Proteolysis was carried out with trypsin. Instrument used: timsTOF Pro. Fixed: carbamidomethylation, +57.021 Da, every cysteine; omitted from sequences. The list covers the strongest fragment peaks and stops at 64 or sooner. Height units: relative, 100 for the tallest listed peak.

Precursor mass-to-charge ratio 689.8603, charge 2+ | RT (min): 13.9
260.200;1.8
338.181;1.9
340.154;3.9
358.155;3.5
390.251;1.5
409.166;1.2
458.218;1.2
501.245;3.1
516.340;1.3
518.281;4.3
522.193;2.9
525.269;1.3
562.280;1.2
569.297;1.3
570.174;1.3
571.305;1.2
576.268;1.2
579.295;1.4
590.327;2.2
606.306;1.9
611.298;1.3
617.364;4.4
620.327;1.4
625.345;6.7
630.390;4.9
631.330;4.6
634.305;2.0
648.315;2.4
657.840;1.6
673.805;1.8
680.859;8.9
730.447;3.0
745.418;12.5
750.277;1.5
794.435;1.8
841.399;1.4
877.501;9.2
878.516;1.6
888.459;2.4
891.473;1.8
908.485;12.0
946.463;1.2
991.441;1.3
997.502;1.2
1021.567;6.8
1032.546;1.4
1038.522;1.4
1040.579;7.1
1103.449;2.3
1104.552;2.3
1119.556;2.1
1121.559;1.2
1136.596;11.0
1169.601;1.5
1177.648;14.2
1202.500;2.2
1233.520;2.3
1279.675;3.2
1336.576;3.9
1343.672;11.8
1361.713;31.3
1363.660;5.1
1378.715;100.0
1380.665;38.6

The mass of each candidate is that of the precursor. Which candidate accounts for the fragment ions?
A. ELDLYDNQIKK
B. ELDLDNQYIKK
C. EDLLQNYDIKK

Candidate A. Matched b and y ion counts: 9 for A, 6 for B and 5 for C.

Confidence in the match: 99%
Peak labels: {"y5": 630.390, "y6": 745.418, "y7": 908.485, "y8": 1021.567, "y9": 1136.596, "y10²⁺": 625.345, "b3": 358.155, "b5": 634.305, "b8": 991.441, "y7-NH3": 891.473, "y9-NH3": 1119.556, "b3-H2O": 340.154, "parent-H2O²⁺": 680.859, "parent": 1378.715}